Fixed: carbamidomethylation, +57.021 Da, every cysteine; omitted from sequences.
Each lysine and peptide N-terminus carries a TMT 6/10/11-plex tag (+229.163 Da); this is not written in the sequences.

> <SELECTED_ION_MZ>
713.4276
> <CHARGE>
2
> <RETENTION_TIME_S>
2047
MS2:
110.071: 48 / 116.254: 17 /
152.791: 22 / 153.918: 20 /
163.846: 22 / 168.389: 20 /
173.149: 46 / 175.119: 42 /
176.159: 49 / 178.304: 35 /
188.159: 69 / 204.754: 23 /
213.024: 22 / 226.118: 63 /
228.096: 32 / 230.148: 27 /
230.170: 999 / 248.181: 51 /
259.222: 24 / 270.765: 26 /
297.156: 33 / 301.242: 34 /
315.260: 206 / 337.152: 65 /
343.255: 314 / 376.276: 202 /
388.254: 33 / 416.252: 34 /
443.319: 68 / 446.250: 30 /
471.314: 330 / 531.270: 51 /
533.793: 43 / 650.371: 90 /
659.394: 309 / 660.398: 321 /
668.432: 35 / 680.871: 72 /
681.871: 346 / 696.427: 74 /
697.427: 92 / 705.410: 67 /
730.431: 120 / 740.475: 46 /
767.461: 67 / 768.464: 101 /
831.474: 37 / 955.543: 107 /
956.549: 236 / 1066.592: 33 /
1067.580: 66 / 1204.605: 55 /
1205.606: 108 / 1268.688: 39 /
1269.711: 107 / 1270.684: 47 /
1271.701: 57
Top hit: IQPQAPGEK
Confidence: 95%
PTMs: only the fixed ones | Calculated mass: 1424.8393 Da | Bonds covered: 5 of 8 | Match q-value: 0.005 | Protein: C2 domain-containing protein 2 (C2cd2, E9Q3C1) | Position in protein: 188-196 | Measured neutral mass: 1424.841 Da | Stretches of unproven order: P3-Q4, P6-E8
Fragment matches:
y1 376.276
y4 659.394
y5 730.431
y7 955.543
b1 343.255
b2 471.314
b4 696.427
b5 767.461
y8-NH3^2 533.793
a1 315.260
a2 443.319
a4 668.432
int. APG 226.118
int. PQA 297.156
whole tag 230.170

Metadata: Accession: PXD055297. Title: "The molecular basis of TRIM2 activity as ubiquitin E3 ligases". Organisms in this study: Homo sapiens and Mus musculus. Sample details: method: TMT isobaric labelling, high pH reversed-phase fractionation, nanoLC-MS/MS DDA; fraction: fraction 11. Enzyme used for proteolysis: trypsin. Fragmented using HCD.